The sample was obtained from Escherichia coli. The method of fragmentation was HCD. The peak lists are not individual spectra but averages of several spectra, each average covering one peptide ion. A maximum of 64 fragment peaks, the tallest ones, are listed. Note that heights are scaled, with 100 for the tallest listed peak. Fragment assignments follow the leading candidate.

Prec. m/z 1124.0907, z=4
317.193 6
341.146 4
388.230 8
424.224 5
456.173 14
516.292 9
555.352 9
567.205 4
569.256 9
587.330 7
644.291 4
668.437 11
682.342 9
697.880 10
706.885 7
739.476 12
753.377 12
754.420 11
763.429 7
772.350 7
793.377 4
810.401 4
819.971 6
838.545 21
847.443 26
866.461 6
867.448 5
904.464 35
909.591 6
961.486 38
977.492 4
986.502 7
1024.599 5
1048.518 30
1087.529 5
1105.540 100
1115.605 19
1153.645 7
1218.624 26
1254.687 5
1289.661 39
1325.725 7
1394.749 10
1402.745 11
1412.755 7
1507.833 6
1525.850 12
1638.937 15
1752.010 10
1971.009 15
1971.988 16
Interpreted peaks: y3 317.193; y4 388.230; y5 516.292; y6 587.330; y8 847.443; y8++ 424.224; y9 904.464; y10 961.486; y11 1048.518; y12 1105.540; y13 1218.624; y14 1289.661; y15 1402.745; y20 1971.009; b5 555.352; b6 668.437; b7 739.476; b8 838.545; b10 1024.599; b11 1153.645; b12 1254.687; b13 1325.725; b14 1412.755; b14++ 706.885; b15 1525.850; b15++ 763.429; b16 1638.937; b16++ 819.971; b17 1752.010; y12-H2O 1087.529; y20-NH3++ 977.492; b14-H2O 1394.749; b14-H2O++ 697.880; b15-H2O 1507.833; b15-H2O++ 754.420; internal PEN 341.146; internal PEND 456.173; internal PENDL 569.256; internal PENDLI 682.342; y20 13C 1971.988
Suggested sequence: KLEALLAVADETASLIITGN(deam)GDVVQPENDLIAIGSGGPYAQAAAR (uncertain, 55%); else KLEALLAVADETASLIITGNGDVVQPEN(deam)DLIAIGSGGPYAQAAAR (uncertain, 45%)
Same sequence; the site is what is uncertain.